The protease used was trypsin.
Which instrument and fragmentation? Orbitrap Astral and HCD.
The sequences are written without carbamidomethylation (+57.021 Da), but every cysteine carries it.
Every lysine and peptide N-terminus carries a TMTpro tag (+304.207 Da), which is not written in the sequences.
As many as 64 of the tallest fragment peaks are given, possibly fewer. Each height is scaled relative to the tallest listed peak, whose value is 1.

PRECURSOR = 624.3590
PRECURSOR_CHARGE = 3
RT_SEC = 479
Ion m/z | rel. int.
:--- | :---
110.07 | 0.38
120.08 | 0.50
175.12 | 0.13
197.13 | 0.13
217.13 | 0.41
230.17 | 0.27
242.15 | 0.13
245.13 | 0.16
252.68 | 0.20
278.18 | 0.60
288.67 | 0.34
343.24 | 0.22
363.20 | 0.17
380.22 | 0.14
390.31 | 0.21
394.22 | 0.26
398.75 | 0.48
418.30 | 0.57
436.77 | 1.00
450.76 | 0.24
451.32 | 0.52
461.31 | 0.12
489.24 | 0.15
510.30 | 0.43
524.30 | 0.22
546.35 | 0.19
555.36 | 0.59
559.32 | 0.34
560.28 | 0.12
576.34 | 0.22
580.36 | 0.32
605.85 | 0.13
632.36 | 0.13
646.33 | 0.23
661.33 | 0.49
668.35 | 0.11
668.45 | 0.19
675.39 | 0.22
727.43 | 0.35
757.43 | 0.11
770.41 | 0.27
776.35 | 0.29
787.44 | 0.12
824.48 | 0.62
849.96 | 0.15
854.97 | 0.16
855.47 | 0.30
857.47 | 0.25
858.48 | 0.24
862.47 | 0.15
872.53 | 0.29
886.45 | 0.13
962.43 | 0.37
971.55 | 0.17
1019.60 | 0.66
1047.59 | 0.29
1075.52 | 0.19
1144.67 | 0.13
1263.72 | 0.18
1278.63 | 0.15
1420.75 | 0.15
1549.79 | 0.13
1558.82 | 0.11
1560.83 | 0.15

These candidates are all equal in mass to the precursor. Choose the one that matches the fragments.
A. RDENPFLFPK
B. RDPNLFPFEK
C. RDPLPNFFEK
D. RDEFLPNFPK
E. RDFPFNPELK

B, which is RDPNLFPFEK.

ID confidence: 0.99
Ion assignments: 120.08 = F immonium, 288.67 = b2^2, 394.22 = b4^2, 450.76 = b5^2, 451.32 = y1, 461.31 = b1, 524.30 = b6^2, 576.34 = b2, 580.36 = y2, 727.43 = y3, 770.41 = b4-NH3, 787.44 = b4, 824.48 = y4, 971.55 = y5, 1047.59 = b6, 1420.75 = b9